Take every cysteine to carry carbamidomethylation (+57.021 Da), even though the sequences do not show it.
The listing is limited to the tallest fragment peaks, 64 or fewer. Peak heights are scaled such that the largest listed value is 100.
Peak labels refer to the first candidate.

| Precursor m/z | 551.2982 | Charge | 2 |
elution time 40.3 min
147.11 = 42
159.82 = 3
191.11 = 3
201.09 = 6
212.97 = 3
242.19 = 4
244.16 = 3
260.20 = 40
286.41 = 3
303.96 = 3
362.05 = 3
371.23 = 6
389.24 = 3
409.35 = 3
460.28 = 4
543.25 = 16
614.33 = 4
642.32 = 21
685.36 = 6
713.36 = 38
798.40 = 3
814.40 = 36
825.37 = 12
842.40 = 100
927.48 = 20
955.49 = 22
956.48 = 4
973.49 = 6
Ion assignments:
y1 +K	147.11
y2 +L	260.20
y3 +E	389.24
y4 +A	460.28
b4	543.25
b5 +V	642.32
b6 +A	713.36
b7 +E	842.40
b8 +L	955.49
y2-H2O	242.19
y3-H2O	371.23
y8-H2O	927.48
b7-NH3	825.37
a5	614.33
a7	814.40
AE internal	201.09
Proposed peptide: REQEVAELK (confidence 99%)
Modified residues: none
Calculated monoisotopic mass: 1100.5826 Da
Error: -0.7 ppm
Share of listed intensity explained: 90%
Bonds covered: 5 of 8
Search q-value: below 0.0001
Protein: Myosin-10 (MYH10, P35580)
Residues: 1172-1180
Taxon: Homo sapiens
Observed mass: 1100.582 Da
Order not shown by the fragments: R1-E4

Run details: The sample material stems from Homo sapiens. Experimental condition: material: primary meningeal cells; extract: tryptic digest, total proteome. Digested with trypsin. Source instrument: Q Exactive HF.